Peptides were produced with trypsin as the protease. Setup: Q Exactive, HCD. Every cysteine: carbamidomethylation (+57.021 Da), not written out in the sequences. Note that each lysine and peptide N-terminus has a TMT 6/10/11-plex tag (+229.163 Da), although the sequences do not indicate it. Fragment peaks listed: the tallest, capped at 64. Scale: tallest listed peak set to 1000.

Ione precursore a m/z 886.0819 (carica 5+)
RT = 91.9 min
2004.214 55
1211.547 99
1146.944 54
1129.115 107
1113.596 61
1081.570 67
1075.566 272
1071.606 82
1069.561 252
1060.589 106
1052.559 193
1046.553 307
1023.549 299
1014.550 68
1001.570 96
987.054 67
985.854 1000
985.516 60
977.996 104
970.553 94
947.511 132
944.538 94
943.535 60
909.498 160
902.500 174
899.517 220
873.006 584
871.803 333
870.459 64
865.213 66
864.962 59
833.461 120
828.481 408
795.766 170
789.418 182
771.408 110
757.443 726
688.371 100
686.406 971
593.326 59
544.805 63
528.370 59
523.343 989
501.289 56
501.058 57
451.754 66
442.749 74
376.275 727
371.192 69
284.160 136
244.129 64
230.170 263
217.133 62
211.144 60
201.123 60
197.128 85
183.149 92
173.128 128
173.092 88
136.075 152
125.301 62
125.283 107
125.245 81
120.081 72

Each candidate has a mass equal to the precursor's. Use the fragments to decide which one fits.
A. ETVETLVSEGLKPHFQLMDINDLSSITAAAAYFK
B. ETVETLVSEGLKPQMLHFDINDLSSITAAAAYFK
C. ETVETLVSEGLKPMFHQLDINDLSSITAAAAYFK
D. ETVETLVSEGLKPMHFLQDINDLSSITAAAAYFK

(C)
Matched ions (b and y): 22 for A, 22 for B, 26 for C and 24 for D.

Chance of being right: 0.99
Identified fragments: 120.081 F immonium | 136.075 Y immonium | 173.092 internal TA | 173.128 internal TV-CO | 201.123 internal TV | 230.170 cleaved tag | 244.129 internal TAA | 376.275 y1+ | 523.343 y2+ | 528.370 internal GLK | 686.406 y3+ | 688.371 b4+ | 757.443 y4+ | 771.408 b5-H2O+ | 789.418 b5+ | 795.766 b17+++ | 828.481 y5+ | 833.461 b18+++ | 871.803 b19+++ | 873.006 b12++ | 899.517 y6+ | 902.500 b6+ | 909.498 b20+++ | 947.511 b21+++ | 970.553 y7+ | 985.854 b22+++ | 987.054 b14++ | 1001.570 b7+ | 1023.549 b23+++ | 1052.559 b24+++ | 1060.589 b15++ | 1071.606 y8+ | 1081.570 b25+++ | 1113.596 y26+++ | 1129.115 b16++